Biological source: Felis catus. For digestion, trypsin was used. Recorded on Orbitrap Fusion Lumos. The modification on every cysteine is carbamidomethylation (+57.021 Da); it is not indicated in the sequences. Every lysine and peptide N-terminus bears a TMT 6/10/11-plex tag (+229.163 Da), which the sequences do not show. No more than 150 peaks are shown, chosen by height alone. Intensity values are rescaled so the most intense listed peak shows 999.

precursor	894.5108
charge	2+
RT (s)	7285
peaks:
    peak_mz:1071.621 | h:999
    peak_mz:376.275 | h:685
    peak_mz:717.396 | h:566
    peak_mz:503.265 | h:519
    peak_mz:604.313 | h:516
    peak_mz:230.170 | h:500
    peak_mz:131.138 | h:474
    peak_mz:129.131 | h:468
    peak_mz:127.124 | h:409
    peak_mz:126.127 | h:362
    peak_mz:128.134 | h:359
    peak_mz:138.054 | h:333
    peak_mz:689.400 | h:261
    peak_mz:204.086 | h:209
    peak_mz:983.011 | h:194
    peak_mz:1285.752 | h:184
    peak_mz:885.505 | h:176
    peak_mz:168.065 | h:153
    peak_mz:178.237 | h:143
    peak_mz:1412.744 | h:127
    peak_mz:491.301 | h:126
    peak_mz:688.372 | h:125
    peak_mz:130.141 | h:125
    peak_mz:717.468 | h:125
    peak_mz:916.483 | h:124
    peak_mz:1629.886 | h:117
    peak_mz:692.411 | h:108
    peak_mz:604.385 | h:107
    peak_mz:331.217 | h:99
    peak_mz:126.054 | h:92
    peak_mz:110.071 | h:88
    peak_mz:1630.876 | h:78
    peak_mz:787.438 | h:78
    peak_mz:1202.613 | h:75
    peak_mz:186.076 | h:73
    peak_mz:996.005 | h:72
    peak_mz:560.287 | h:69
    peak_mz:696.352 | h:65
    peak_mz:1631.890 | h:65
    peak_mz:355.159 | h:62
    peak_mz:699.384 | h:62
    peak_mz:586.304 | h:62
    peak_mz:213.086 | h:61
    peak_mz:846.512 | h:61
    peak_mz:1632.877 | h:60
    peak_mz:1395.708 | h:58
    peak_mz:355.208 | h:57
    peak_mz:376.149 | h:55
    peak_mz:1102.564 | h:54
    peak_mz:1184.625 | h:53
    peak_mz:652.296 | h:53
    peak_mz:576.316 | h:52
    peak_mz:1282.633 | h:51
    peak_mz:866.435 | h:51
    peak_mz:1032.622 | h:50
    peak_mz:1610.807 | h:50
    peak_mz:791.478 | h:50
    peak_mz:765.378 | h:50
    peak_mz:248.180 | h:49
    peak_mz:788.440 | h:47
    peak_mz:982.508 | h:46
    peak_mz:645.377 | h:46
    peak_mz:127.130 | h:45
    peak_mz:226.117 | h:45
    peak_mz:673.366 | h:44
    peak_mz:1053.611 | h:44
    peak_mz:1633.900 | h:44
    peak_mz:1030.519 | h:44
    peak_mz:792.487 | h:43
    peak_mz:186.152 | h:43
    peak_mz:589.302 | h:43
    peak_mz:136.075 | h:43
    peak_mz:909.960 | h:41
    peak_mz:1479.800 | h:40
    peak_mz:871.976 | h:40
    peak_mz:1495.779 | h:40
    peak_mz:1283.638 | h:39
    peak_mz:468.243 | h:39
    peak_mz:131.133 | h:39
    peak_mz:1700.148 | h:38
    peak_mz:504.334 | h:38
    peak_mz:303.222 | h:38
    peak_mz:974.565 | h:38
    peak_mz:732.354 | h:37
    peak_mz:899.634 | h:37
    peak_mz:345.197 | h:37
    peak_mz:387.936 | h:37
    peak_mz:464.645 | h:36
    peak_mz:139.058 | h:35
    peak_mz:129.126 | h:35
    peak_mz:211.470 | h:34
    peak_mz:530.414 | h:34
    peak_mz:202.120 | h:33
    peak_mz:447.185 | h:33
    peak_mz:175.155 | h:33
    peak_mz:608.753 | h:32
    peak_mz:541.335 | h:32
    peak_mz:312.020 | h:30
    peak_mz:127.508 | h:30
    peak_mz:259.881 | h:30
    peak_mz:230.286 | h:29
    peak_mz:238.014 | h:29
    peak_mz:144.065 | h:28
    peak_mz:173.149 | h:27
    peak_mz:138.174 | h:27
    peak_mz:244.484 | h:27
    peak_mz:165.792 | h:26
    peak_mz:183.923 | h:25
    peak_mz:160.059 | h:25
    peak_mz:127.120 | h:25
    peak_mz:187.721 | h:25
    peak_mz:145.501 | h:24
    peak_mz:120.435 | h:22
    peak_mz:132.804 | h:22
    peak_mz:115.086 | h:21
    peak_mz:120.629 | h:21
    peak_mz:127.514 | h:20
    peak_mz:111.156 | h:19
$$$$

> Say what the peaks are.
m/z 376.28: y1 +K
m/z 491.30: y2 +D
m/z 604.39: y3 +L
m/z 717.47: y4 +L
m/z 846.51: y5 +E
m/z 974.57: y6 +Q
m/z 1071.62: y7 +P
m/z 1285.75: y9 +TI
m/z 331.22: b1 +T
m/z 503.27: b3 +GD
m/z 604.31: b4 +T
m/z 717.40: b5 +I
m/z 1184.63: b9
m/z 1412.74: b11 +LD
m/z 1053.61: y7-H2O
m/z 586.30: b4-H2O
m/z 699.38: b5-H2O
m/z 1395.71: b11-NH3
m/z 303.22: a1
m/z 576.32: a4
m/z 689.40: a5
m/z 885.51: p-H2O(2+)
m/z 226.12: int. PQ
m/z 355.16: int. PQE
m/z 468.24: int. IPQE
m/z 696.35: int. PQELLD
m/z 230.17: whole tag
m/z 126.13: reporter
m/z 127.12: reporter
m/z 127.12: reporter
m/z 127.13: reporter
m/z 128.13: reporter
m/z 129.13: reporter
m/z 129.13: reporter
m/z 130.14: reporter
m/z 131.13: reporter
m/z 131.14: reporter

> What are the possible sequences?
TGDTIPQELLDK [0.99]

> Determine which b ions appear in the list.
b1, b3, b4, b5, b9 and b11.

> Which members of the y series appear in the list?
y1, y2, y3, y4, y5, y6, y7 and y9.

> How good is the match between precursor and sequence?
The expected m/z is 894.5114, making the error -0.7 ppm.